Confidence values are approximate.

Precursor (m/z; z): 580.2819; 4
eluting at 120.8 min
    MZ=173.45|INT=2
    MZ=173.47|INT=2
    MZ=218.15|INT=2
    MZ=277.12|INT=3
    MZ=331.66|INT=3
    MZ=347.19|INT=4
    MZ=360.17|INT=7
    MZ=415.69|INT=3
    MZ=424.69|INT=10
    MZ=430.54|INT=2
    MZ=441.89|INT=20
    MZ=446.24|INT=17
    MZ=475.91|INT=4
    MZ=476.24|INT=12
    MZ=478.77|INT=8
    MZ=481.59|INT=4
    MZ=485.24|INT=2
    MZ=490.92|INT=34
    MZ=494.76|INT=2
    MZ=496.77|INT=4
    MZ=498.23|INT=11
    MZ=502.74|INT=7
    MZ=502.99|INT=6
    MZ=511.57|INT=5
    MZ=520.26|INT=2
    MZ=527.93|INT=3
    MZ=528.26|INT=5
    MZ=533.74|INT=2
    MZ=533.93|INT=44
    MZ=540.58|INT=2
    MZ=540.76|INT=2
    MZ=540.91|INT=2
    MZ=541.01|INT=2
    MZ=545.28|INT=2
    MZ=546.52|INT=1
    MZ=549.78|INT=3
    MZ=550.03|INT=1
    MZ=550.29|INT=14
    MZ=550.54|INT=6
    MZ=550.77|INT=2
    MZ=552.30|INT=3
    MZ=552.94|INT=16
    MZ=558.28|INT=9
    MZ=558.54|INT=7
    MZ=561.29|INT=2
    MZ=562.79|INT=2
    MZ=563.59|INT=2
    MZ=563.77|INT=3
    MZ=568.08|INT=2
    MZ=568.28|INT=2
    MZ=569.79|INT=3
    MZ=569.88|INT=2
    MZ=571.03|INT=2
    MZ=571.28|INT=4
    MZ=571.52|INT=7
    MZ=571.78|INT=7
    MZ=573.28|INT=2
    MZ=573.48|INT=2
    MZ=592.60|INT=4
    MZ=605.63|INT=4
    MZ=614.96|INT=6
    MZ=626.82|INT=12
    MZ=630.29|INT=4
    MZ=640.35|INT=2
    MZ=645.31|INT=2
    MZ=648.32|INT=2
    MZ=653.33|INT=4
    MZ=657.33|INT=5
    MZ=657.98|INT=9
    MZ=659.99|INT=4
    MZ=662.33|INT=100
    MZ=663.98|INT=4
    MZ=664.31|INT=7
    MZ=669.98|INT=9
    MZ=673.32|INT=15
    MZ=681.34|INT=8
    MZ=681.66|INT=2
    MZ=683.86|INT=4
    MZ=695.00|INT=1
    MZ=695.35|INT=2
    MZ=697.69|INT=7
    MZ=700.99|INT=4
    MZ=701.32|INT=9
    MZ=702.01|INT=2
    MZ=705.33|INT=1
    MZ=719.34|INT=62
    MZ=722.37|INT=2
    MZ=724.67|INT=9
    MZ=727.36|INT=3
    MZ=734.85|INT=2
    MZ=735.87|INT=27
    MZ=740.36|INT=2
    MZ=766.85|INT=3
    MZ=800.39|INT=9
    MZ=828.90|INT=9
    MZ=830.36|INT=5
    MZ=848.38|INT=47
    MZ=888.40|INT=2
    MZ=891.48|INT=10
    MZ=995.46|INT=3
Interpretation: ETRSDHLTVVNAFEGWEEAK
Probability correct: 99%
Error: +0.4 ppm
Intensity explained: 64%
Taxon: Mus musculus
Observed mass: 2317.098 Da
Labelled peaks: {"218.15": "y2", "277.12": "FE internal", "331.66": "y5(2+)", "347.19": "y3", "360.17": "y6(2+)", "415.69": "y7-18(2+)", "424.69": "y7(2+)", "441.89": "b12(3+)", "476.24": "y4", "490.92": "b13(3+)", "498.23": "y8(2+)", "520.26": "b9(2+)", "533.74": "y9(2+)", "533.93": "b14(3+)", "552.94": "b15(3+)", "569.79": "b10(2+)", "614.96": "b16(3+)", "626.82": "b11(2+)", "653.33": "b12-18(2+)", "657.98": "b17(3+)", "662.33": "b12(2+)", "700.99": "b18(3+)", "701.32": "y6-18", "719.34": "y6", "724.67": "b19(3+)", "727.36": "b13-17(2+)", "735.87": "b13(2+)", "740.36": "y13(2+)", "800.39": "b14(2+)", "828.90": "b15(2+)", "830.36": "y7-18", "848.38": "y7"}

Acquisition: Biological source: Mus musculus. Sample details: run type: fraction series; strain: C57BL/6; material: hippocampus; extract: synaptosome fraction; treatment: DSSO cross-linking; fraction: SCX fraction 19. The peptides come from proteins digested with trypsin. Fragmentation: CID; instrument: LTQ Orbitrap Elite.